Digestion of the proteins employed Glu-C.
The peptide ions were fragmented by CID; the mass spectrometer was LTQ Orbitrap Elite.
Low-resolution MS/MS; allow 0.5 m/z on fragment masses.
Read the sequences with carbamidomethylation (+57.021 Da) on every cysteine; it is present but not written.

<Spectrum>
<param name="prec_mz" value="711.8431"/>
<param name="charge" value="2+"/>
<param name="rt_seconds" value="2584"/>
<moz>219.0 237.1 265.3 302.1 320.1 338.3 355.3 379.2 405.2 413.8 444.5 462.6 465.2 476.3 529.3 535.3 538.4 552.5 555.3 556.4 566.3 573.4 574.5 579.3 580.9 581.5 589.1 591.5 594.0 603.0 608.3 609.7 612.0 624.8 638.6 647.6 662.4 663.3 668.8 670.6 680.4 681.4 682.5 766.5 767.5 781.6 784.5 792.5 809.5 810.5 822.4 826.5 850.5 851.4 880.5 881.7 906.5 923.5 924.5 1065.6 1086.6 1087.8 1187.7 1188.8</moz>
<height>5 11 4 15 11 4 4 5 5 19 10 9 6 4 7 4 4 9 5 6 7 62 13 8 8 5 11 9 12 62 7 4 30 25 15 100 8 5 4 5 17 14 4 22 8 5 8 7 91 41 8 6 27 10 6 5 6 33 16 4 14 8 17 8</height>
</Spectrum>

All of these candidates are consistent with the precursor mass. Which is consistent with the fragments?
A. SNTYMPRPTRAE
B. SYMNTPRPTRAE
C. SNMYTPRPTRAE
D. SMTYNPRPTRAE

SMTYNPRPTRAE, choice D. Counting the matched b and y ions gives 9 for A, 9 for B, 9 for C and 11 for D.

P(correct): 99%
Matched peaks:
809.5 → y7-NH3
603.0 → y10++ or b10++
573.4 → y5
810.5 → y7-NH3 isotope
923.5 → y8-NH3
850.5 → b7
413.8 → y7++
1187.7 → b10-NH3 or y10-NH3
924.5 → y8-NH3 isotope
638.6 → b11++
302.1 → b3-H2O
1086.6 → y9-NH3
574.5 → y5 isotope
594.0 → y10-H2O++ or b10-H2O++
320.1 → b3
851.4 → b7 isotope
552.5 → y9++
1087.8 → y9-NH3 isotope
822.4 → a7
579.3 → b5-H2O
465.2 → b4-H2O
556.4 → y5-NH3
826.5 → y7
555.3 → y5-H2O
476.3 → y4